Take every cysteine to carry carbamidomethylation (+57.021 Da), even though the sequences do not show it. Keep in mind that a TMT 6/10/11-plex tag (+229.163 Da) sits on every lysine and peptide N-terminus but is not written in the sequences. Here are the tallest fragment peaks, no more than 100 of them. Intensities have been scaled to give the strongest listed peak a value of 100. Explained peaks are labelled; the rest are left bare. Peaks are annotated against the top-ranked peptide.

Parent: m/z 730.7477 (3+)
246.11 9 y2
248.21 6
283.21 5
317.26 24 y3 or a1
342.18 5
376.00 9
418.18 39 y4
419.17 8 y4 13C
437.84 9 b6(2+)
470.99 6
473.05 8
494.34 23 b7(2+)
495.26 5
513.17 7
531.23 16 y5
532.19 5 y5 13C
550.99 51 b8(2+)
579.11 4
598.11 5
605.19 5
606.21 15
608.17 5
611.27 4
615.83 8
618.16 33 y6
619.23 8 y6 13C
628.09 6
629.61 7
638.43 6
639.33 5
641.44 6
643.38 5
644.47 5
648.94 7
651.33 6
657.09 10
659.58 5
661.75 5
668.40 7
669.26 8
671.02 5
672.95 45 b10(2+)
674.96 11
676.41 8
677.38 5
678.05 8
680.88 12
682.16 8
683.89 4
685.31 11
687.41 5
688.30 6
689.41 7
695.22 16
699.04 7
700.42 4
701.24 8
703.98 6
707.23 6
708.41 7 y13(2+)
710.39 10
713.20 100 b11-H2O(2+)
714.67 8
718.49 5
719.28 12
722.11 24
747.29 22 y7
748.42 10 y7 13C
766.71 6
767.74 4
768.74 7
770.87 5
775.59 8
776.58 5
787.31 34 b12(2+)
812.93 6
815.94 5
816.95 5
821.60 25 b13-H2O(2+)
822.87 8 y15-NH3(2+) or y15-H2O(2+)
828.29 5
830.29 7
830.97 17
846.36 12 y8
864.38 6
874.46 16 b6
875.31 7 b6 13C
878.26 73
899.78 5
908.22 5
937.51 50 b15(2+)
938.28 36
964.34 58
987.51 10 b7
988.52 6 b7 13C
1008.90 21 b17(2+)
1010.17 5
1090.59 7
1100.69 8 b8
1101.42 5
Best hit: DALVFVLIDEVESLTAAR (almost certain, 99%)
Mods: only the fixed ones
Elemental formula: C96[13C]4H165N22[15N]O31
Calculated monoisotopic mass: 2189.2146 Da
Error: +3.0 ppm
Bond coverage: 12 of 17
Source protein: Pachytene checkpoint protein 2 homolog (TRIP13, Q15645)
Location: 244-261
Stretches of unproven order: D1-F5, D9-E10

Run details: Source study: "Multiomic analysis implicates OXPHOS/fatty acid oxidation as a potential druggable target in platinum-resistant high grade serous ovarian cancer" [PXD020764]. This sample is of Homo sapiens origin. Recorded for this sample: material: cells; health: high grade serous ovarian cancer; extract: acetyl-lysine peptide enrichment (acetylome); multiplexed conditions: cell line pairs (platinum-sensitive and resistant), carboplatin 8 h, 24 h or vehicle, plus bridge channel. The enzyme used for digestion was trypsin. Instrument: Orbitrap Fusion (fragmentation by CID). Fragments were measured at unit resolution, so match them within 0.5 m/z.